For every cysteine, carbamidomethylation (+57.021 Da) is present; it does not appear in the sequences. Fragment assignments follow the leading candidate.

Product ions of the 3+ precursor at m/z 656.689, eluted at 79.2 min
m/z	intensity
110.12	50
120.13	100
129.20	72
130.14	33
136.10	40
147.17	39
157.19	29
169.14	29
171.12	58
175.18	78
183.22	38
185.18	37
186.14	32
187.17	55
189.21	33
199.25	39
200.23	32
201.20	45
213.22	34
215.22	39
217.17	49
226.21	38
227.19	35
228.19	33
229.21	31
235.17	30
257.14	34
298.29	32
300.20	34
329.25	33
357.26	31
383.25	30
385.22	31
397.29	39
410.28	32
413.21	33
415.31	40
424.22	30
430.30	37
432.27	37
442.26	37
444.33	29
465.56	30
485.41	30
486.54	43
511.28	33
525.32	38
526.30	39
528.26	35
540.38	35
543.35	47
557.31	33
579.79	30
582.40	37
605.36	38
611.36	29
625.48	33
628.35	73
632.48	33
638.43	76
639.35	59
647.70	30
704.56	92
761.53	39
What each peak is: Imm-H 110.12, Imm-F 120.13, y1 147.17, a3 385.22, b3 413.21, b4 528.26, b11++ 647.70, y7 761.53
Putative peptide: QHFDPQQVQVSTLLSIK
Estimated confidence: strong
Alternative assignments: none close
Modifications: none
Formula: C88H142N24O27
Monoisotopic mass: 1967.0476 Da
Bond coverage: 5 of 16
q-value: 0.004
Precursor neutral mass: 1967.045 Da

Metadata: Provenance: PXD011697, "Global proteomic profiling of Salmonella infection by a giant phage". Sample organism: Salmonella phage SPN3US. The protease here was trypsin. The instrument in this experiment was Orbitrap Fusion Lumos. MS2 resolution: low (0.5 m/z tolerance).